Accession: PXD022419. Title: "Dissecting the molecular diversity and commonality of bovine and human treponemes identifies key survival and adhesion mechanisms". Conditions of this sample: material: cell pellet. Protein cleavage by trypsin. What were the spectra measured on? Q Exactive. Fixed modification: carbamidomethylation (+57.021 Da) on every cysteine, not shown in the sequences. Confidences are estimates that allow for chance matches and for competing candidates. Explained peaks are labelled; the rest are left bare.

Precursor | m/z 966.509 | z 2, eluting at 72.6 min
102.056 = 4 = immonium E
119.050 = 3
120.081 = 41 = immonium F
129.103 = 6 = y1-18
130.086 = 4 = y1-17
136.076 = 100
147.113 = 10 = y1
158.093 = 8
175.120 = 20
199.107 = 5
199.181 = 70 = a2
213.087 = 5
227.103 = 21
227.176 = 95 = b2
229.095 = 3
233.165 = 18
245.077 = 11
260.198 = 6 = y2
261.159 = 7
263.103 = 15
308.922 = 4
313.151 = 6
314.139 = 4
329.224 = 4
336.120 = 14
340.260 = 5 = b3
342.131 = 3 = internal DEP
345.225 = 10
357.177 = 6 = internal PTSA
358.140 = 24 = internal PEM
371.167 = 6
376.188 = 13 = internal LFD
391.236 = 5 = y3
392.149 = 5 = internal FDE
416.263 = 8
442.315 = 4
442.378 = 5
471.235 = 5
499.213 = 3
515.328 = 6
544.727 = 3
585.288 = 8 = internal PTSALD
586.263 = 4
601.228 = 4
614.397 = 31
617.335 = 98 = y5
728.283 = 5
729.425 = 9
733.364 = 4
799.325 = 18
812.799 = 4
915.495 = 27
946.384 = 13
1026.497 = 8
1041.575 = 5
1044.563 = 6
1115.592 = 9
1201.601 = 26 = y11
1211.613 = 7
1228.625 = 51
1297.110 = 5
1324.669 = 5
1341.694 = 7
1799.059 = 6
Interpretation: ILLFDEPTSALDPEMIK (fairly confident)
PTMs: none | Molecular formula: C88H142N18O28S | Bonds covered: 7 of 16 | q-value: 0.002 | Measured neutral mass: 1931.003 Da | Order not shown by the fragments: F4-E6, P7-D12, P13-E14
Likely co-fragmented peptide: DPNTGENAFYGDYLINAQGEDVVAGIR, 3+, precursor 966.79. Ions: 175.120 [y1]; 213.087 [b2]; 345.225 [y3]; 416.263 [y4]; 515.328 [y5]; 614.397 [y6]; 728.283 [b7]; 729.425 [y7]; 799.325 [b8]; 915.495 [y9]; 1228.625 [y12]